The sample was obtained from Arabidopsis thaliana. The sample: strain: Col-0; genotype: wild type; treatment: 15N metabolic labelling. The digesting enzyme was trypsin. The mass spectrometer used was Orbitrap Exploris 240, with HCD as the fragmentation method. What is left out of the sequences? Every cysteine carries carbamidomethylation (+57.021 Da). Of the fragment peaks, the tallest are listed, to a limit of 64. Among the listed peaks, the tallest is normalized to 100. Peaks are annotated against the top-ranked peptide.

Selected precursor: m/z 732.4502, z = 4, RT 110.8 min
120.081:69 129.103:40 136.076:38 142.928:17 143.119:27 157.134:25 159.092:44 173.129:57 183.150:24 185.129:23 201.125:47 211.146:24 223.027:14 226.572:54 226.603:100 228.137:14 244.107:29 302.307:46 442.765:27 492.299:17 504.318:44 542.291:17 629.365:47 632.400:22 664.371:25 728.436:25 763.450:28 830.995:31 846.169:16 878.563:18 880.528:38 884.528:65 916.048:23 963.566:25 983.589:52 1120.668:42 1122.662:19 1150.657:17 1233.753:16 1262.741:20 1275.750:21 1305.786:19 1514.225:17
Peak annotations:
120.08  imm(F)
129.10  y1-H2O
157.13  int LA-CO
159.09  imm(W)
173.13  int TV-CO
183.15  int PL-CO
185.13  int LA
201.13  int TV
211.15  int PL
228.14  int AVG
244.11  int GW
442.77  b9++
492.30  b10++
504.32  y4
629.37  b6
728.44  b7
831.00  y14++
878.56  y7
880.53  y15++
884.53  b9
916.05  y16++
983.59  b10
1120.67  y9
1233.75  y10
1305.79  b14-H2O
Possible peptides:
* KQTATVVVGVLAVGWLAIELVFKPLFK 0.90
Precursor error: +8.8 ppm
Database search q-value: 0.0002
Protein: At3g63160 (OEP6, Q9M1X3)
Protein's organism: Arabidopsis thaliana
Neutral mass: 2925.772 Da
Residues whose order the peaks leave open: K1-V6, V8-G9, G14-A17, E19-L20, V21-K23, P24-K27